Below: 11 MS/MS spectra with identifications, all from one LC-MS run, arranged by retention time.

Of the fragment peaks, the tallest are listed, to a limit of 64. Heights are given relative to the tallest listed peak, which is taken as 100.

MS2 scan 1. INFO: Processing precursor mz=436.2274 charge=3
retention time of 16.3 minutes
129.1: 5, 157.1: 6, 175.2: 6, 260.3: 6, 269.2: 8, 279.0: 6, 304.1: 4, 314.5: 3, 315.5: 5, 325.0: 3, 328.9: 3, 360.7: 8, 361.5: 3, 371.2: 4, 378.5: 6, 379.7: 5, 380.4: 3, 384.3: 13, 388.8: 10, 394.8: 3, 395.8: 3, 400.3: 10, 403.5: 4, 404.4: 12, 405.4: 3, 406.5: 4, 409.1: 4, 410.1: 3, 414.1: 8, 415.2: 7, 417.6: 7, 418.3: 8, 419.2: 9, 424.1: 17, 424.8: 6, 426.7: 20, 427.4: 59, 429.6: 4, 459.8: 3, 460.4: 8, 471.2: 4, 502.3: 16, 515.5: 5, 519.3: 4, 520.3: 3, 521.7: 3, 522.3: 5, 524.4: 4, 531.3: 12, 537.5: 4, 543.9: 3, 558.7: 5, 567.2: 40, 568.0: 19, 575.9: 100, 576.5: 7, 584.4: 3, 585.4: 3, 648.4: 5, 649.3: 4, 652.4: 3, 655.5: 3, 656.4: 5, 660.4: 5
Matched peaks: 531.3 -> y5 | 660.4 -> y6 | 502.3 -> y9^2 | 575.9 -> y10^2 | 384.3 -> y10^3 | 157.1 -> b2 | 304.1 -> b3 | 519.3 -> b5 | 388.8 -> b7^2 | 424.1 -> b8^2
Call: GVM(ox)TNKEAAELK, 99%
Calculated monoisotopic mass: 1305.6599 Da; Mass error: +0.4 ppm; Bond coverage: 6 of 11; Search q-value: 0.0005; Species: Bacteroides thetaiotaomicron; Neutral mass: 1305.660 Da

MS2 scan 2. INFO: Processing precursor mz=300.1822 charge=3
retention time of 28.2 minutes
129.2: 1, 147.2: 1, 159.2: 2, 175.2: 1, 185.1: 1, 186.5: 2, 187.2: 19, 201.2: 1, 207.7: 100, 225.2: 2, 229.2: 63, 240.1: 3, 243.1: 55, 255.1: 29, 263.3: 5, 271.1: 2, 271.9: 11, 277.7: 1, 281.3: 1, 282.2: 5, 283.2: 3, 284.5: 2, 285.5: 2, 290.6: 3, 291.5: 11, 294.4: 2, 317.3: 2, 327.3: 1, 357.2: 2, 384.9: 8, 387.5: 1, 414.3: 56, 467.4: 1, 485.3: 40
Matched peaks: 207.7 -> y4^2 | 186.5 -> b4^2 | 485.3 -> b5 | 243.1 -> b5^2 | 291.5 -> b6^2 | 414.3 -> y4 or y8^2
Call: AKDGIPGLK, 85%; alternatively something unlisted, 15%
Calculated monoisotopic mass: 897.5284 Da; Mass error: -4.0 ppm; Bond coverage: 3 of 8; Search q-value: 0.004; Neutral mass: 897.525 Da

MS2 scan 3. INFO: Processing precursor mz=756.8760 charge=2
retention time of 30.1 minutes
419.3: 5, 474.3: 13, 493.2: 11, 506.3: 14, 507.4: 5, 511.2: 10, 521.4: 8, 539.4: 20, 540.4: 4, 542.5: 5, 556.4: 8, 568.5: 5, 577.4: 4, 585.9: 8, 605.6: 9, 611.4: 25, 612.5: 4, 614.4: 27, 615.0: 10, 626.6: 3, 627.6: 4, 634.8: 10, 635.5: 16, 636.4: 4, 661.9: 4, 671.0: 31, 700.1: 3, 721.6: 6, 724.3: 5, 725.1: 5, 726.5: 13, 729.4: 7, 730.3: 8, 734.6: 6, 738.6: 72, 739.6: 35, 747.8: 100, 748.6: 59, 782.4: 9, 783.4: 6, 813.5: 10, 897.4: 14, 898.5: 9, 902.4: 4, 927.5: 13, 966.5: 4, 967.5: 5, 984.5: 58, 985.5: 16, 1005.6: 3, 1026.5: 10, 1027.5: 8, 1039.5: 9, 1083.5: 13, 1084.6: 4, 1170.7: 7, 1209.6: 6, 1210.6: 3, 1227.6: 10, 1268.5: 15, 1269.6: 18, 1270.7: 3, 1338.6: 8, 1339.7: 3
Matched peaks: 474.3 -> y4 | 611.4 -> y5 | 726.5 -> y6 | 813.5 -> y7 | 927.5 -> y8 | 984.5 -> y9 | 1083.5 -> y10 | 542.5 -> y10^2 | 1170.7 -> y11 | 585.9 -> y11^2 | 1227.6 -> y12 | 614.4 -> y12^2 | 671.0 -> y13^2 | 721.6 -> y14^2 | 902.4 -> b10 | 1039.5 -> b11 | 1338.6 -> b14 | 966.5 -> y9-H2O | 967.5 -> y9-NH3 | 568.5 -> b7-H2O | 605.6 -> b13^2 or y12-H2O^2 | 747.8 -> precursor-H2O^2 | 612.5 -> y5 M+1 | 985.5 -> y9 M+1 | 1084.6 -> y10 M+1 | 1339.7 -> b14 M+1
Call: ATIGSVGNSDHGLER, 99%
Calculated monoisotopic mass: 1511.7328 Da; Mass error: +3.0 ppm; Bond coverage: 12 of 14; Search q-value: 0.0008; Species: Bacteroides thetaiotaomicron; Neutral mass: 1511.737 Da

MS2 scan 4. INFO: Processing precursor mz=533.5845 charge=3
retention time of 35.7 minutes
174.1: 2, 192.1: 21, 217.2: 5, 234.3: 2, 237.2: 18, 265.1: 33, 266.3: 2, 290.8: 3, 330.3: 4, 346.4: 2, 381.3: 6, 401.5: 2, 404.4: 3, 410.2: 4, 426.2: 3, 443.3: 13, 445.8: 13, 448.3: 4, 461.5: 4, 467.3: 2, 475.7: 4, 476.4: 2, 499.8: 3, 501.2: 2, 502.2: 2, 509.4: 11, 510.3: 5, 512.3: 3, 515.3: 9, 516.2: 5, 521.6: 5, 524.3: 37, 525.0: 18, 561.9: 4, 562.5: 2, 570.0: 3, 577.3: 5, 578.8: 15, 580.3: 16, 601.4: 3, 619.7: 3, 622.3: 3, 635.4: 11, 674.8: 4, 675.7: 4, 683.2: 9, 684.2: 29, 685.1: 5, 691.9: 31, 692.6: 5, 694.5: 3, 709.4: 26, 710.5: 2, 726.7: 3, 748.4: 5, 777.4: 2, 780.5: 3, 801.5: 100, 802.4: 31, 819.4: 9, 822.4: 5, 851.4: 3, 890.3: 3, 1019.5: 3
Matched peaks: 234.3 -> y2 | 381.3 -> y3 | 509.4 -> y4 | 580.3 -> y5 | 709.4 -> y6 | 780.5 -> y7 | 851.4 -> y8 | 499.8 -> y9^2 | 578.8 -> y11^2 | 635.4 -> y12^2 | 691.9 -> y13^2 | 330.3 -> b3 | 443.3 -> b4 | 601.4 -> b6 | 748.4 -> b7 | 819.4 -> b8 | 445.8 -> b9^2 | 1019.5 -> b10 | 512.3 -> b5-H2O | 801.5 -> b8-H2O | 683.2 -> b13^2 or y13-H2O^2 | 710.5 -> y6 M+1 | 802.4 -> b8-H2O M+1
Call: SELISAM(ox)AAEAQM(ox)SK, 99%
Calculated monoisotopic mass: 1597.7328 Da; Mass error: -0.7 ppm; Bond coverage: 11 of 14; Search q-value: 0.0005; Species: Bacteroides thetaiotaomicron; Neutral mass: 1597.732 Da

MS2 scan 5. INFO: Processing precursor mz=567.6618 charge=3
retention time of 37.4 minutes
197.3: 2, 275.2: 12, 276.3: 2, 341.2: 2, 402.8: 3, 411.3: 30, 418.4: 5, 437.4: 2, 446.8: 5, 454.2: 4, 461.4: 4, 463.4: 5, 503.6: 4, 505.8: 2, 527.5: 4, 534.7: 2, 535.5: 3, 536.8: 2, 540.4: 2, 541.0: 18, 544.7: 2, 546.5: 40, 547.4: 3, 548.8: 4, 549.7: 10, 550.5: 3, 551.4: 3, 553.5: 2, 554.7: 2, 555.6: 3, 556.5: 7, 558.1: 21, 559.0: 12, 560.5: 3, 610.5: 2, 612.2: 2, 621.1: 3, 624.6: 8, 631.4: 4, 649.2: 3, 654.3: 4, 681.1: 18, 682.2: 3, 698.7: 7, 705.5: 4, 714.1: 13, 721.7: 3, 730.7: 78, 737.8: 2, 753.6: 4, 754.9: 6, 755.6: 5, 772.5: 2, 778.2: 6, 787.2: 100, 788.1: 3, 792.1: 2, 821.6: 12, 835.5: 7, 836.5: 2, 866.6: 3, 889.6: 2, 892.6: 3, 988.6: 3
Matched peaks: 275.2 -> y2 | 631.4 -> y6 | 835.5 -> y8 | 418.4 -> y8^2 | 624.6 -> y12^2 | 681.1 -> y13^2 | 730.7 -> y14^2 | 787.2 -> y15^2 | 341.2 -> b3 | 753.6 -> b7 | 866.6 -> b8 | 714.1 -> b14^2 | 558.1 -> y11-H2O^2 | 836.5 -> y8 M+1
Call: KIVINQGLGM(ox)AVADKK, 99%
Calculated monoisotopic mass: 1699.9655 Da; Mass error: -1.1 ppm; Bond coverage: 8 of 15; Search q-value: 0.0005; Species: Bacteroides thetaiotaomicron; Neutral mass: 1699.964 Da

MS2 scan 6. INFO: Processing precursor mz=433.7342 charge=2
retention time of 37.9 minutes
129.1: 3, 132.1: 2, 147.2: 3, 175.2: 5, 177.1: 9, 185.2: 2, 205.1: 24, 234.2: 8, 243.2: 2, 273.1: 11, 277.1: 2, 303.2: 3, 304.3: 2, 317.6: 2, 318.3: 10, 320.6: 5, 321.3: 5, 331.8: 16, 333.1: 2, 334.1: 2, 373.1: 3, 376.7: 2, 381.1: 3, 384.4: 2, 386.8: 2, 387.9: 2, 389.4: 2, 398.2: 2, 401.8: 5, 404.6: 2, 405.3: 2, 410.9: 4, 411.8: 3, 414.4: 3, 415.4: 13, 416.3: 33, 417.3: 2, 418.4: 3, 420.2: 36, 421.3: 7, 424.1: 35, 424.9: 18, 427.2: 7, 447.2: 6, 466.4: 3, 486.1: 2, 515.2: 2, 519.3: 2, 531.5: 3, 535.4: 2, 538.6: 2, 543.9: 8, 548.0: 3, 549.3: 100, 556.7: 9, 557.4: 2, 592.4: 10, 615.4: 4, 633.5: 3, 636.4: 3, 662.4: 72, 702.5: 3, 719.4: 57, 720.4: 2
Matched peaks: 147.2 -> y1 | 234.2 -> y2 | 420.2 -> y4 | 549.3 -> y5 | 662.4 -> y6 | 331.8 -> y6^2 | 719.4 -> y7 | 205.1 -> b2 | 318.3 -> b3 | 447.2 -> b4 | 633.5 -> b6 | 720.4 -> b7 | 129.1 -> y1-H2O | 615.4 -> b6-H2O | 177.1 -> a2 | 424.9 -> precursor-H2O^2 | 421.3 -> y4 M+1
Call: FGIESVSK, 99%
Calculated monoisotopic mass: 865.4545 Da; Mass error: -0.8 ppm; Bond coverage: 6 of 7; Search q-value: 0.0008; Species: Bacteroides thetaiotaomicron; Neutral mass: 865.454 Da

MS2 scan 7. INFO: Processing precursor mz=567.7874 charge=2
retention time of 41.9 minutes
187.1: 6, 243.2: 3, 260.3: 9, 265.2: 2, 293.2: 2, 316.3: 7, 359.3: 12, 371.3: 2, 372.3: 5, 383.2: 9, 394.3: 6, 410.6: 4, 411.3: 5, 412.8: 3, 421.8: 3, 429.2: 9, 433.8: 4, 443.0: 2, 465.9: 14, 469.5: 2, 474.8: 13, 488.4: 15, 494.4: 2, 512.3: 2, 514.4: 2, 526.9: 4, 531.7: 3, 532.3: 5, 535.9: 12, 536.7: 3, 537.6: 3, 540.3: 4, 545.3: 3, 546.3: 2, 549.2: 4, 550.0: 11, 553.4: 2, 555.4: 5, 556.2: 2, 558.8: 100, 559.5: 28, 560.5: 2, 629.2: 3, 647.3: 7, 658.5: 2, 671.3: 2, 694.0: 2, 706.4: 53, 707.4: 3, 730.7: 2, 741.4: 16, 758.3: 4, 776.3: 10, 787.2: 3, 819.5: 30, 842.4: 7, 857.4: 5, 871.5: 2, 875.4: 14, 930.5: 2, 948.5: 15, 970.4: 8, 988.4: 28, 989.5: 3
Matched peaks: 260.3 -> y2 | 359.3 -> y3 | 488.4 -> y4 | 706.4 -> y6 | 819.5 -> y7 | 948.5 -> y8 | 474.8 -> y8^2 | 532.3 -> y9^2 | 187.1 -> b2 | 316.3 -> b3 | 429.2 -> b4 | 647.3 -> b6 | 776.3 -> b7 | 875.4 -> b8 | 988.4 -> b9 | 243.2 -> y2-NH3 | 930.5 -> y8-H2O | 465.9 -> y8-H2O^2 | 411.3 -> b4-H2O | 629.2 -> b6-H2O | 758.3 -> b7-H2O | 857.4 -> b8-H2O | 970.4 -> b9-H2O | 558.8 -> precursor-H2O^2 | 707.4 -> y6 M+1 | 989.5 -> b9 M+1
Call: ADELM(ox)AEVLK, 99%
Calculated monoisotopic mass: 1133.5638 Da; Mass error: -3.2 ppm; Bond coverage: 8 of 9; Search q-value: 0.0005; Neutral mass: 1133.560 Da

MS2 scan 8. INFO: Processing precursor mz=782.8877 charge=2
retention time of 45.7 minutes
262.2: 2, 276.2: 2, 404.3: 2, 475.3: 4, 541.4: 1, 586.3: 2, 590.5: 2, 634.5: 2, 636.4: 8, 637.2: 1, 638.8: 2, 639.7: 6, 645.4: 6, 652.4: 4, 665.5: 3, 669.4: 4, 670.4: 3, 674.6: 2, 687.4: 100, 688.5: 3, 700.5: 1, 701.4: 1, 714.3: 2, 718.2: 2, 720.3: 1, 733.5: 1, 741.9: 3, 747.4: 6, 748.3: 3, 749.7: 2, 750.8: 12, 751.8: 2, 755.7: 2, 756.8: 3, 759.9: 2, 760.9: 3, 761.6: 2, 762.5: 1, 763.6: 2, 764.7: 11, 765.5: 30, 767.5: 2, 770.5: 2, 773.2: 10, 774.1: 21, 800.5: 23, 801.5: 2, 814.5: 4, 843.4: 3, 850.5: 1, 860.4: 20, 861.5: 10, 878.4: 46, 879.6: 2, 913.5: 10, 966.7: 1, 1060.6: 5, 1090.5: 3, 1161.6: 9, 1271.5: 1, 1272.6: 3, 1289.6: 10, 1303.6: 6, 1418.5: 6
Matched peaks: 475.3 -> y4 | 687.4 -> y6 | 800.5 -> y7 | 913.5 -> y8 | 1060.6 -> y9 | 1161.6 -> y10 | 1289.6 -> y11 | 645.4 -> y11^2 | 276.2 -> b2 | 652.4 -> b5 | 765.5 -> b6 | 878.4 -> b7 | 1090.5 -> b9 | 1303.6 -> b11 | 1418.5 -> b12 | 669.4 -> y6-H2O | 1272.6 -> y11-NH3 | 636.4 -> y11-H2O^2 | 747.4 -> b6-H2O | 860.4 -> b7-H2O | 774.1 -> precursor-H2O^2 | 688.5 -> y6 M+1 | 801.5 -> y7 M+1
Call: FQQTM(ox)ILPDNVDK, 99%
Calculated monoisotopic mass: 1563.7603 Da; Mass error: +0.4 ppm; Bond coverage: 9 of 12; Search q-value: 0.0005; Neutral mass: 1563.761 Da

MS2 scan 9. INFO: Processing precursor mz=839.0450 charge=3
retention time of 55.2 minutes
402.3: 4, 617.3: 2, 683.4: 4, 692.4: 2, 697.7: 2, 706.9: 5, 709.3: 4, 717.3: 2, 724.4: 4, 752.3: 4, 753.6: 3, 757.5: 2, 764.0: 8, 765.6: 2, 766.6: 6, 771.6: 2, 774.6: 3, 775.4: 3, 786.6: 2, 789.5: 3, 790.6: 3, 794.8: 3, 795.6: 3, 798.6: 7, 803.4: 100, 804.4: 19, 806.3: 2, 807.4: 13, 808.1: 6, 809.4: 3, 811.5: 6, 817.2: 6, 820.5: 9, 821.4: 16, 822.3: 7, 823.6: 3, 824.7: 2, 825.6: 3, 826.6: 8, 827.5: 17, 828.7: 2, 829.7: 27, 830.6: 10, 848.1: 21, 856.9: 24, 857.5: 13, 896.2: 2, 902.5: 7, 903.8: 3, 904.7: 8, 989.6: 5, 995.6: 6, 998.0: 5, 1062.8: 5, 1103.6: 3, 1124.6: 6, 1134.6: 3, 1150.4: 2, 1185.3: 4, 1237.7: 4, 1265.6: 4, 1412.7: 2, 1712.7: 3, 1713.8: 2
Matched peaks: 803.4 -> y7 | 402.3 -> y7^2 | 902.5 -> y8 | 989.6 -> y9 | 1103.6 -> y10 | 683.4 -> y12^2 | 829.7 -> y14^2 | 771.6 -> b7 | 1150.4 -> b10 | 1265.6 -> b11 | 1412.7 -> b12 | 706.9 -> b12^2 | 764.0 -> b13^2 | 807.4 -> b14^2 | 1712.7 -> b15 | 856.9 -> b15^2 | 998.0 -> b18^2 | 1185.3 -> b21^2 | 820.5 -> y14-H2O^2 | 848.1 -> b15-H2O^2 | 804.4 -> y7 M+1 | 1713.8 -> b15 M+1
Call: ATAYHNLSEYDFNSVPNAENMK, 99%
Calculated monoisotopic mass: 2514.1122 Da; Mass error: +0.4 ppm; Bond coverage: 10 of 21; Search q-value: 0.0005; Species: Bacteroides thetaiotaomicron; Neutral mass: 2514.113 Da

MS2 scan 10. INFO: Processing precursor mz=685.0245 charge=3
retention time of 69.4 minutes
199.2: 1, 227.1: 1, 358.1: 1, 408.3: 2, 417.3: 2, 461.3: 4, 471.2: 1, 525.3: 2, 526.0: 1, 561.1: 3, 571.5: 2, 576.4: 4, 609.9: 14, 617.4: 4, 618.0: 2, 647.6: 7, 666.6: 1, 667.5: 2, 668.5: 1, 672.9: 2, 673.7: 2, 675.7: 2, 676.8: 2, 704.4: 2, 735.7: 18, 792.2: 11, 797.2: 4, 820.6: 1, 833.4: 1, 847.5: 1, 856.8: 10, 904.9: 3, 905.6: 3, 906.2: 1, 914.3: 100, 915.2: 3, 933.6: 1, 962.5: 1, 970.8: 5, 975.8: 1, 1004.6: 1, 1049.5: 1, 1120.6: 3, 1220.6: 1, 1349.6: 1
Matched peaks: 461.3 -> y4 | 576.4 -> y5 | 704.4 -> y6 | 1049.5 -> y9 | 1120.6 -> y10 | 561.1 -> y10^2 | 617.4 -> y11^2 | 735.7 -> y13^2 | 792.2 -> y14^2 | 856.8 -> y15^2 | 914.3 -> y16^2 | 609.9 -> y16^3 | 970.8 -> y17^2 | 647.6 -> y17^3 | 675.7 -> b12^2 | 797.2 -> b14^2 | 904.9 -> y16-H2O^2
Call: LIDELVHLASEEKDNATR, 99%
Calculated monoisotopic mass: 2052.0487 Da; Mass error: +1.4 ppm; Bond coverage: 11 of 17; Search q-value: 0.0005; Species: Bacteroides thetaiotaomicron; Neutral mass: 2052.052 Da

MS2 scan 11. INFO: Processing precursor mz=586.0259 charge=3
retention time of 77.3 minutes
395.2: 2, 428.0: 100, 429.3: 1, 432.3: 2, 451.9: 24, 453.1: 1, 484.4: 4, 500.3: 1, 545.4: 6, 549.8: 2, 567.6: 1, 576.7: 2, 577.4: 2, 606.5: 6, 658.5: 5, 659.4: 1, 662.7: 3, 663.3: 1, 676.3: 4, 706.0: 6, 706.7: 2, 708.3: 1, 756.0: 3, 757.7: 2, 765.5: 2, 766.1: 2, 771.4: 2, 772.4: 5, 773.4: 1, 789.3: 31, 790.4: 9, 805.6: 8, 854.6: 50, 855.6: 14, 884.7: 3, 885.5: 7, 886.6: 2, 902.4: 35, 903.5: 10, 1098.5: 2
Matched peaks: 432.3 -> y4 | 545.4 -> y5 | 658.5 -> y6 | 854.6 -> y8 | 428.0 -> y8^2 | 484.4 -> y9^2 | 676.3 -> b6 | 789.3 -> b7 | 902.4 -> b8 | 451.9 -> b8^2 | 549.8 -> b10^2 | 606.5 -> b11^2 | 756.0 -> b14^2 | 805.6 -> b15^2 | 771.4 -> b7-H2O | 772.4 -> b7-NH3 | 885.5 -> b8-NH3 | 659.4 -> y6 M+1 | 773.4 -> b7-NH3 M+1 | 790.4 -> b7 M+1 | 855.6 -> y8 M+1 | 886.6 -> b8-NH3 M+1 | 903.5 -> b8 M+1
Call: LINYTALIPVLIDAVK, 99%
Calculated monoisotopic mass: 1755.0546 Da; Mass error: +0.7 ppm; Bond coverage: 8 of 15; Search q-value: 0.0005; Species: Bacteroides thetaiotaomicron; Neutral mass: 1755.056 Da

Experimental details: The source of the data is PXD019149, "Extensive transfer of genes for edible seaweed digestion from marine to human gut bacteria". The sample was prepared from Bacteroides thetaiotaomicron. Bacteroides thetaiotaomicron strain 3731 was grown on seaweed-derived carrageenan or galactose as the sole carbon source, in triplicate. Soluble, secreted and membrane proteomes were enriched and analysed by LC-MS/MS to find proteins used in seaweed polysaccharide degradation. The sample: strain: 3731. The digest was prepared with trypsin. These are CID spectra acquired on LTQ Orbitrap Classic. Fragment tolerance: 0.5 m/z.